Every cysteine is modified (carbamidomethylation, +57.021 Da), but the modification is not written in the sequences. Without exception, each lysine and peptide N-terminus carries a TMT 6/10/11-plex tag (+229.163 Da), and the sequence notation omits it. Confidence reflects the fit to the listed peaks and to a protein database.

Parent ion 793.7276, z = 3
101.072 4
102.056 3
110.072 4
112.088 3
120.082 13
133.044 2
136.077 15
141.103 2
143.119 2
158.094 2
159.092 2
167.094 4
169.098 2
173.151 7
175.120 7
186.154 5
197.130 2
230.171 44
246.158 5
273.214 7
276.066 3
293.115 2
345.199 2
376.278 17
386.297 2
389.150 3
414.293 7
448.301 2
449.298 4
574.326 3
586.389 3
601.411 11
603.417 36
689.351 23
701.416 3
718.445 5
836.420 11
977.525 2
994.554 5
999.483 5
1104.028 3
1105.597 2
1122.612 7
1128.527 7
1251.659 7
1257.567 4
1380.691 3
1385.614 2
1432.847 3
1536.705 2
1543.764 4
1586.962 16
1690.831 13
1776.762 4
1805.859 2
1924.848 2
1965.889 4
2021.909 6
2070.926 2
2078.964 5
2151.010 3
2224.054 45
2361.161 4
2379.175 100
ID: ALCDFYEEQFEDARK, 0.99
Elemental formula: C100[13C]8H161N23[15N]2O33S
Theoretical neutral mass: 2378.1618 Da
Share of listed intensity explained: 72%
Source protein: Isocitrate dehydrogenase [NADP] (icd2, Q0JZW1)
Location: 233-247
Observed mass: 2378.161 Da
Assigned peaks: {"imm(Q)": 101.072, "imm(E)": 102.056, "imm(R-NH3)": 112.088, "imm(F)": 120.082, "imm(C(cam))": 133.044, "imm(Y)": 136.077, "whole tag": 230.171, "a1": 273.214, "CD internal": 276.066, "YE internal": 293.115, "y1": 376.278, "a2": 386.297, "LCD internal": 389.150, "b2": 414.293, "b3": 574.326, "y3-NH3": 586.389, "y3": 603.417, "b4": 689.351, "y4-NH3": 701.416, "y4": 718.445, "b5": 836.420, "y6-NH3": 977.525, "y6": 994.554, "b6": 999.483, "y7-NH3": 1105.597, "y7": 1122.612, "b7": 1128.527, "y8": 1251.659, "b8": 1257.567, "y9": 1380.691, "b9": 1385.614, "y10": 1543.764, "y11": 1690.831, "b12": 1776.762, "y12": 1805.859, "y13": 1965.889, "y14": 2078.964, "prec": 2379.175}

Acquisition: Species: Cupriavidus necator H16. Experimental condition: strain: H16; material: cells. enzyme=trypsin. Note that the instrument was Q Exactive. The software merged each recognised isotope cluster into one peak at charge 1.